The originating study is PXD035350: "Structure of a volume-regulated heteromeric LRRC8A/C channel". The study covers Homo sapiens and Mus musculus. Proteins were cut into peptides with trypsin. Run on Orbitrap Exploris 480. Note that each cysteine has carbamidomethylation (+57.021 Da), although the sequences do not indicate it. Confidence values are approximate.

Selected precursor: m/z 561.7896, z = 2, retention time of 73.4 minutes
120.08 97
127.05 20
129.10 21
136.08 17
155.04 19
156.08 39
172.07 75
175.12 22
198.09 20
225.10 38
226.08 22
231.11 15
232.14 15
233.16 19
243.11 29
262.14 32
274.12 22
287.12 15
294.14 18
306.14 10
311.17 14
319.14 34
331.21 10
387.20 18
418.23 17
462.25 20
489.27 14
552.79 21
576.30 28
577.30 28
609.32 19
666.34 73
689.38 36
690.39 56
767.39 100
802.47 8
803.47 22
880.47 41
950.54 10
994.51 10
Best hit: QNITGFMVGR (99%)
Formula: C48H79N15O14S
Intensity explained: 46%
Bonds covered: 9 of 9
Precursor neutral mass: 1121.565 Da
Peptide ends: one end was not made by the enzyme
Fragment ions: y1+ (175.12) | y2+ (232.14) | y3+ (331.21) | y4+ (462.25) | y5+ (609.32) | y6+ (666.34) | y7+ (767.39) | y8+ (880.47) | y9+ (994.51) | b2+ (243.11) | b2-H2O+ (225.10) | b2-NH3+ (226.08) | parent-H2O++ (552.79) | internal TGF (306.14) | immonium F (120.08)